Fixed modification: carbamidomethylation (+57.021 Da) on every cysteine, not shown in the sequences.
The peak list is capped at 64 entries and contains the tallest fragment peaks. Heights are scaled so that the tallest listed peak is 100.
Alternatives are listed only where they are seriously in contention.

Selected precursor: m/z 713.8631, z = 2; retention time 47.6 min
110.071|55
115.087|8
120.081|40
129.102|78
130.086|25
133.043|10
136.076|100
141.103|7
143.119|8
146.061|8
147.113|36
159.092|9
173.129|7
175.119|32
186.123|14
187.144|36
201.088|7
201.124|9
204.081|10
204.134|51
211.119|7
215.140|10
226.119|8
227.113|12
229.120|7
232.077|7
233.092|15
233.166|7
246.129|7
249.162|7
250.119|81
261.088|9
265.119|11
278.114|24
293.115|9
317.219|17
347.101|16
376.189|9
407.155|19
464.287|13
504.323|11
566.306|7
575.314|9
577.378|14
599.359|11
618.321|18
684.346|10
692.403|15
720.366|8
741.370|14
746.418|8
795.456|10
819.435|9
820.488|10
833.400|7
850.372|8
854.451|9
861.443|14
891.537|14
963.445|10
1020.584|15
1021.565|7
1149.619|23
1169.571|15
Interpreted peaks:
* 147.113 = y1 +K
* 204.134 = y2 +G
* 317.219 = y3 +L
* 464.287 = y4 +F
* 577.378 = y5 +L
* 692.403 = y6 +D
* 820.488 = y7 +K
* 891.537 = y8 +A
* 1020.584 = y9 +E
* 1149.619 = y10 +E
* 575.314 = y10²⁺
* 278.114 = b2 +NY
* 407.155 = b3 +E
* 850.372 = b7
* 963.445 = b8 +L
* 129.102 = y1-H2O
* 130.086 = y1-NH3
* 186.123 = y2-H2O
* 566.306 = y10-H2O²⁺
* 261.088 = b2-NH3
* 250.119 = a2
* 201.088 = EA internal
* 201.124 = DL-CO internal
* 229.120 = DL internal
* 265.119 = YE-CO internal
* 293.115 = YE internal
* 376.189 = DLF internal
* 120.081 = F immonium
* 136.076 = Y immonium
Shortlist:
1) NYEEAKDLFLGK (confidence 99%)
Modified residues: none
Calculated monoisotopic mass: 1425.7140 Da
Precursor error: -1.6 ppm
Backbone bonds with an ion: 10 of 11
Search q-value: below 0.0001
Taxon: Oryctolagus cuniculus
Neutral mass: 1425.712 Da
Residues the ladder does not order: N1-Y2

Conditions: The material is from Oryctolagus cuniculus. Proteolytic enzyme: trypsin. The experiment used Orbitrap Exploris 240 as its mass spectrometer.